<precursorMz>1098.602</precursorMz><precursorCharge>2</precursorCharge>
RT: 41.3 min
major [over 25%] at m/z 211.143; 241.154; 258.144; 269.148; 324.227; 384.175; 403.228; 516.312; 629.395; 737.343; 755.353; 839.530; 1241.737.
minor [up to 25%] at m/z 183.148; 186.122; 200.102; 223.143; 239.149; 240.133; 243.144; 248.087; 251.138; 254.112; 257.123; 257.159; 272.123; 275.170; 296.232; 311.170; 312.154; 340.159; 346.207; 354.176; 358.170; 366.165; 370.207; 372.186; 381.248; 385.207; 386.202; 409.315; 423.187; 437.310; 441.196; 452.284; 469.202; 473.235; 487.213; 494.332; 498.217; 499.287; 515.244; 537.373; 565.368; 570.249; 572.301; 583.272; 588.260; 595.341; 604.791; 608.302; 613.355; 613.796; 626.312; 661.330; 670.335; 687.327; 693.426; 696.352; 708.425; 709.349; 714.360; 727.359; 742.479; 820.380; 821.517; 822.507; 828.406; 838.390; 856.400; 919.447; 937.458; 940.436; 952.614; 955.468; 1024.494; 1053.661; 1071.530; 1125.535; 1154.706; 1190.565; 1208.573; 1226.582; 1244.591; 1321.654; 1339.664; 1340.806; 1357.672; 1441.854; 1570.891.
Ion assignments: 275.170 y2 +QK, 346.207 y3 +A, 403.228 y4 +G, 516.312 y5 +I, 629.395 y6 +I, 742.479 y7 +L, 839.530 y8 +P, 952.614 y9 +L, 1053.661 y10 +T, 1154.706 y11 +T, 1241.737 y12 +S, 1340.806 y13 +V, 1441.854 y14 +T, 1570.891 y15 +E, 269.148 b2 +(+26.02)-EI, 384.175 b3 +D, 441.196 b4 +G, 498.217 b5 +G, 626.312 b6 +K, 755.353 b7 +E, 856.400 b8 +T, 955.468 b9 +V, 1244.591 b12 +STT, 1357.672 b13 +L, 257.159 y2-H2O, 258.144 y2-NH3, 386.202 y4-NH3, 499.287 y5-NH3, 822.507 y8-NH3, 251.138 b2-H2O, 366.165 b3-H2O, 423.187 b4-H2O, 608.302 b6-H2O, 737.343 b7-H2O, 838.390 b8-H2O, 937.458 b9-H2O, 1024.494 b10-H2O, 1125.535 b11-H2O, 1226.582 b12-H2O, 613.796 b12-H2O++, 1339.664 b13-H2O, 670.335 b13-H2O++, 241.154 a2, 727.359 a7, 828.406 a8, 183.148 LP-CO internal, 186.122 GK internal, 200.102 AQ internal, 211.143 LP internal, 243.144 GGK internal, 257.123 GAQ internal, 324.227 LPL internal, 358.170 DGGK internal, 370.207 IGAQ internal, 372.186 GGKE internal, 437.310 LPLI internal, 494.332 PLIIG internal, 565.368 PLIIGA internal
Call: (+26.02)-EIDGGKETVSTTLPLIIGAQK
Confidence: 85%
Modified residues: an acetaldehyde adduct on the N-terminus
Intensity explained: 81%
Backbone bonds with an ion: 18 of 20
Protein match: Electron transfer flavoprotein subunit beta (Fjoh_1474, A5FJW1)
Residues: 156-176
Precursor neutral mass: 2195.189 Da
Stretches of unproven order: E1-I2, Q20-K21

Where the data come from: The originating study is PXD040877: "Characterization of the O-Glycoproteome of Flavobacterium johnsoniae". Sampled organism(s): Flavobacterium johnsoniae UW101. The sample: strain: UW101; material: soluble fraction; extract: SDS-PAGE gel bands, trypsin digest. Cleaved with trypsin. The measurements were made on Orbitrap Fusion Lumos.